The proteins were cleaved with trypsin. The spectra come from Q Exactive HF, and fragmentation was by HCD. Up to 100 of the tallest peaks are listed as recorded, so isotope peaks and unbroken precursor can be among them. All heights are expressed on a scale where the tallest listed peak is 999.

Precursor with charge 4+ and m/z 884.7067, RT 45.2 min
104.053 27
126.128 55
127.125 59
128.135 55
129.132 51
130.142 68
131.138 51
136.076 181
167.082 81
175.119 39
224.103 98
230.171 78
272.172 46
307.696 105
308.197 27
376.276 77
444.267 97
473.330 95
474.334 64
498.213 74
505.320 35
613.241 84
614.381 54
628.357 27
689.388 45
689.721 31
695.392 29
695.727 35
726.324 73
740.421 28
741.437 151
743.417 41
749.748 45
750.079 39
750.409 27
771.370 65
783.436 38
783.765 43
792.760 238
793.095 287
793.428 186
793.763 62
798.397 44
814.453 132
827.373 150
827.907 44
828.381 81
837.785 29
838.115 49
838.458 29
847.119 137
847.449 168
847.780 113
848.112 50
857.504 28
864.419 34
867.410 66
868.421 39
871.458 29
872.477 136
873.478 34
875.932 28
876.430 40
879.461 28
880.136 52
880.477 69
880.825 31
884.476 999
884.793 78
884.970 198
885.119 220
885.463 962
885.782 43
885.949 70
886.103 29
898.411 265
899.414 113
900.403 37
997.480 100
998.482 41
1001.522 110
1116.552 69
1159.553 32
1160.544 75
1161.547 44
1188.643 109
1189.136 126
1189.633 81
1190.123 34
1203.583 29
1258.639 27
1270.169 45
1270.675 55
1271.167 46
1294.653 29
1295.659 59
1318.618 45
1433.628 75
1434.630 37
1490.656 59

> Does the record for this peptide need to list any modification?
Yes; a TMT 6/10/11-plex tag on the N-terminus, a TMT 6/10/11-plex tag on K7 and carbamidomethylation on C24.

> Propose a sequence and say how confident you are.
[TMT6plex]-RLDHYEK[TMT6plex]PELSLGSYEYVATLDYC[Carbamidomethyl]R, firm, 99%

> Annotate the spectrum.
y1 175.119, y3 498.213, y4 613.241, y5 726.324, y6 827.373, y7 898.411, y8 997.480, y9 1160.544, b3 614.381, b3 2+ 307.696, b14 3+ 695.392, b15 3+ 749.748, b16 2+ 1188.643, b16 3+ 792.760, b17 2+ 1270.169, b17 3+ 847.119, b18 3+ 880.136, b8-H2O 2+ 740.421, imm. Y 136.076, intact tag 230.171, reporter 126.128, reporter 127.125, reporter 128.135, reporter 129.132, reporter 130.142, reporter 131.138, b3 2+ 13C 308.197, b14 3+ 13C 695.727, b15 3+ 13C 750.079, b15 3+ 13C2 750.409, b16 3+ 13C 793.095, b16 3+ 13C2 793.428, b16 3+ 13C3 793.763, y6 13C 828.381, b17 3+ 13C 847.449, b17 3+ 13C2 847.780, b17 3+ 13C3 848.112, b18 3+ 13C 880.477, y7 13C 899.414, y8 13C 998.482, y9 13C 1161.547, b16 2+ 13C 1189.136, b16 2+ 13C2 1189.633, b17 2+ 13C 1270.675, b17 2+ 13C2 1271.167

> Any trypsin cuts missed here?
No cut occurred after R1, so the count is 1.

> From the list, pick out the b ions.
b3, b14, b15, b16, b17 and b18.

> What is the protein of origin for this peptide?
SEC24 homolog D, COPII coat complex component (ENSRNOG00000070921, A0A8I6AII2), residues 428 to 452; number of other genes with the same peptide: 1.

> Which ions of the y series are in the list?
y1, y3, y4, y5, y6, y7, y8 and y9.